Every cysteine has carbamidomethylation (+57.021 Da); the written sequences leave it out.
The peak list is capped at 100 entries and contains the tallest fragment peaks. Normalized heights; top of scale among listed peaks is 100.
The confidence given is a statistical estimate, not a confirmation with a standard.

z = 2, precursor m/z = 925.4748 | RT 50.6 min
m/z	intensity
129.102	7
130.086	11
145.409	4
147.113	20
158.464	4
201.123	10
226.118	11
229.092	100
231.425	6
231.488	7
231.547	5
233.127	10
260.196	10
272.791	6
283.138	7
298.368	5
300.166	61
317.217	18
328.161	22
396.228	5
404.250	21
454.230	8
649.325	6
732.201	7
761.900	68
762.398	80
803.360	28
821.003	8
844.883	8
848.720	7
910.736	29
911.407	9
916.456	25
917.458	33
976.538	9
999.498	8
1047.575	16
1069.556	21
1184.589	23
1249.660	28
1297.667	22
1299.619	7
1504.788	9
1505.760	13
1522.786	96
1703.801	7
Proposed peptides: {"GGNVPQLDAPISQFSGLK plus a sodium ion in place of a proton (+21.982 Da), site not determined": "90%"}
From protein: Calcium-dependent secretion activator 1 (Cadps, Q80TJ1)
Neutral mass: 1848.935 Da
Ions assigned: 129.102 y(1)-H2O, 130.086 y(1)-NH3, 147.113 y(1), 201.123 int. IS, 226.118 int. PQ, 229.092 b(3), 260.196 y(2), 300.166 a(4), 317.217 y(3), 328.161 b(4), 404.250 y(4), 649.325 b(7)-NH3, 761.900 y(14)^2, 762.398 y(14)^2 13C, 803.360 b(8), 916.456 prec-H2O^2, 976.538 y(9), 1047.575 y(10), 1184.589 y(11), 1297.667 y(12), 1299.619 b(13), 1504.788 y(14)-H2O, 1505.760 y(14)-NH3, 1522.786 y(14)

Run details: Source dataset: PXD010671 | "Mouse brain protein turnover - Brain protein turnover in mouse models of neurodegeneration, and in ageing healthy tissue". Material from Mus musculus was analysed. Experimental condition: medium: heavy lysine (13C6-lysine) diet. The sample was digested using trypsin. Peptides were fragmented with HCD and the spectra were recorded on Q Exactive.